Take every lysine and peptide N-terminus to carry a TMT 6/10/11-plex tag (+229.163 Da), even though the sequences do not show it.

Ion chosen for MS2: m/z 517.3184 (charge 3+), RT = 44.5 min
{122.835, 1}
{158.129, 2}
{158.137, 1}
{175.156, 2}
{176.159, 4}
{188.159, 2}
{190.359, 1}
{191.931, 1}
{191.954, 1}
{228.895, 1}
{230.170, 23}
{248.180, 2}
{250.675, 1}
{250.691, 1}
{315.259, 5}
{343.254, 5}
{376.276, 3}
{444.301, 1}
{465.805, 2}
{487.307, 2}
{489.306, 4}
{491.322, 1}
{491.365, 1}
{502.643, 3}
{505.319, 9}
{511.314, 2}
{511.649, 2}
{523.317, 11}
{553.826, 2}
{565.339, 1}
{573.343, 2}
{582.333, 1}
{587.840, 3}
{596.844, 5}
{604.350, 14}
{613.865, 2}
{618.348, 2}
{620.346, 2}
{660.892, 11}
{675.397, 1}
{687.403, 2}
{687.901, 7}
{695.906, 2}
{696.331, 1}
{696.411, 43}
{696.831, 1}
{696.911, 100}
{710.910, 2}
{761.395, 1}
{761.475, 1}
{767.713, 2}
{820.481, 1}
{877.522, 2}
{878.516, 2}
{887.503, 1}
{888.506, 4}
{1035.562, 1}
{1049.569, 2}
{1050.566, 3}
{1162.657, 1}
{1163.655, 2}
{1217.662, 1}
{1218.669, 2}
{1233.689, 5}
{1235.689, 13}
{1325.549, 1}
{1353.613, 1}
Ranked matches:
1. ITEKDEK | high
PTMs: only the fixed ones
Molecular formula: C60[13C]12H123N12[15N]3O21
Theoretical neutral mass: 1548.9332 Da
Cleavages seen: 6 of 6
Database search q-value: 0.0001
Protein's organism: Lacticaseibacillus rhamnosus
Explained peaks: intact tag at 230.170 | a1 at 315.259 | b1 at 343.254 | y1 at 376.276 | b2 at 444.301 | b4 2+ at 465.805 | y2-H2O at 487.307 | y4 2+ at 489.306 | y2 at 505.319 | p-H2O 3+ at 511.314 | p-H2O 3+ isotope at 511.649 | b5 2+ at 523.317 | y5 2+ at 553.826 | b3 at 573.343 | b6 2+ at 587.840 | y6 2+ at 604.350 | y3 at 620.346

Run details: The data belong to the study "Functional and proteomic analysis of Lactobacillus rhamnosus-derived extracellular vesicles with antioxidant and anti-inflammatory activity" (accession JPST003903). Taxonomy: Lacticaseibacillus rhamnosus. Sample details: strain: BS-Pro-8 (KCTC 15876BP); material: bacterial vesicles (extracellular vesicles and cell-derived vesicles, pooled); method: TMT 6-plex, nano-LC C18, Orbitrap Exploris 480; tmt channels: extracellular vesicles and cell-derived vesicles. The peptides come from proteins digested with trypsin. Fragmentation type: HCD.